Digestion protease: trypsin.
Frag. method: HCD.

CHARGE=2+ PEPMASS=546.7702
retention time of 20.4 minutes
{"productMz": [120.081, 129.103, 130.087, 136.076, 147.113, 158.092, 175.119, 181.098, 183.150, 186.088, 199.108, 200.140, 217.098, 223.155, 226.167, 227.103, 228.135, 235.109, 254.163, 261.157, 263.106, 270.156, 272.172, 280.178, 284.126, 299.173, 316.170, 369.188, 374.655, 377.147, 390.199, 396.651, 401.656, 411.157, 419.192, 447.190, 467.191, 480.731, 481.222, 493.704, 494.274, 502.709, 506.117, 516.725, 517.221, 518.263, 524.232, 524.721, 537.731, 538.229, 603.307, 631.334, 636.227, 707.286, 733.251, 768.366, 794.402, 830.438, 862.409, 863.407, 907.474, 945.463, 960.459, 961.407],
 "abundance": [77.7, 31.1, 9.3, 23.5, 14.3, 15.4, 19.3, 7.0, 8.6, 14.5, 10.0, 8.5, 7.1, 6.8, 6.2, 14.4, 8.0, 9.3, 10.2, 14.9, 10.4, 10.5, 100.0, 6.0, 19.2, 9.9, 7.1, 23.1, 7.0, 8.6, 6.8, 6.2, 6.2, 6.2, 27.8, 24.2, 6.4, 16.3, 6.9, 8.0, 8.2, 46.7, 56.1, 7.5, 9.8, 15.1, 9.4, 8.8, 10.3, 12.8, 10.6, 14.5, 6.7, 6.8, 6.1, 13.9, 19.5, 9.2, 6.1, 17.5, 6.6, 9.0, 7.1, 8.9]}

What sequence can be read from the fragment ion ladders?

The precursor ion (m/z 546.7702, charge 2+) has a neutral mass of 1091.526 Da.

y series, read from the C-terminus, starting from water plus a proton (19.018):
y1 147.113: +128.095 = K
y2 261.157: +114.044 = N
y3 390.199: +129.042 = E
y5 603.307: +213.108 = perhaps G + R, or N + V (order unknown)
y7 830.438: +227.131 = perhaps A + R, or L/I + N, or Q + V (order unknown)
y8 945.463: +115.025 = D
From the last y ion to the whole peptide (MH+): 147.07 = F

With a proton (1.007) as the starting point, the b ladder from the N-terminus reads:
b2 263.106: +262.099 = perhaps D + F, or M + M (order unknown)
b3 377.147: +114.041 = N

Across the two ladders, b 377.147 to the complement of y 603.307: 113.09 = L/I

Reading, N- to C-terminus: FDNL<gap 213.108>ENK (unresolved stretches are given as masses). L is written for L/I.

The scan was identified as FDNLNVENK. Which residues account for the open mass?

213.108: NV, 213.111 by calculation
Calculated mass 1091.525 Da; observed 1091.526 Da.

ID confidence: very high
Marked peaks: 120.081 [imm F], 129.103 [y1-H2O], 130.087 [y1-NH3], 147.113 [y1], 235.109 [a2], 261.157 [y2], 263.106 [b2], 377.147 [b3], 390.199 [y3], 603.307 [y5], 830.438 [y7], 945.463 [y8]
Probable co-eluting peptide: NAIYHATFR (2+, m/z 546.78): 175.119 [y1], 186.088 [b2], 299.173 [b3], 494.274 [y4], 631.334 [y5], 907.474 [y7]